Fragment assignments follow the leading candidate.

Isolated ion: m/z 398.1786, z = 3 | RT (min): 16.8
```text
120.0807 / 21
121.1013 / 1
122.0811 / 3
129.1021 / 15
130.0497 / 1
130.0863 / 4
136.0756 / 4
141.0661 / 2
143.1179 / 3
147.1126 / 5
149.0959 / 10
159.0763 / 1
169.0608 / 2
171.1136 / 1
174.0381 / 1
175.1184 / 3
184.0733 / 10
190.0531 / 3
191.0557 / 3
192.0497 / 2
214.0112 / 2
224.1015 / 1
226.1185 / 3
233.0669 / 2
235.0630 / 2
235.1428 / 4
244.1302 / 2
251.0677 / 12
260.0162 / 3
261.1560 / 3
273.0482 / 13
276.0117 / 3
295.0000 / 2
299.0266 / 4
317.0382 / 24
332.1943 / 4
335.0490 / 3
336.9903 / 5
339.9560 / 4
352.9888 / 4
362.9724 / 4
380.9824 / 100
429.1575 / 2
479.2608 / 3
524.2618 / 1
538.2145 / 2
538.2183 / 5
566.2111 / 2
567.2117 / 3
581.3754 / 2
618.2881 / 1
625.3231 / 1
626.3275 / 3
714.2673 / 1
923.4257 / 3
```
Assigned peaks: 120.08 -> imm(F), 129.10 -> y1-H2O, 130.09 -> y1-NH3, 141.07 -> a2, 147.11 -> y1, 169.06 -> b2, 244.13 -> y2-NH3, 261.16 -> y2, 332.19 -> y3, 479.26 -> y4, 626.33 -> y5, 714.27 -> b6, 923.43 -> y7
Peptide: (-17.03)-QGTC(+57.02)HFFANK - almost certain, 99%
Chemical formula: C53H73N15O15S | Mass error: +0.7 ppm | Matched intensity: 21% | Cleavages seen: 7 of 9 | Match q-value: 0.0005 | Protein: Collagen alpha-4(IV) chain (COL4A4, P53420) | Protein positions: 1638-1647 | Species: Homo sapiens | Neutral mass: 1191.514 Da | Residues whose order the peaks leave open: Q1-G2, C4-H5

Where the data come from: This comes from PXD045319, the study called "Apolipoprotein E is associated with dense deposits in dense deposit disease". The sample material stems from Homo sapiens. Experimental condition: material: laser-microdissected glomeruli (FFPE kidney biopsy). Protein digestion was performed with trypsin.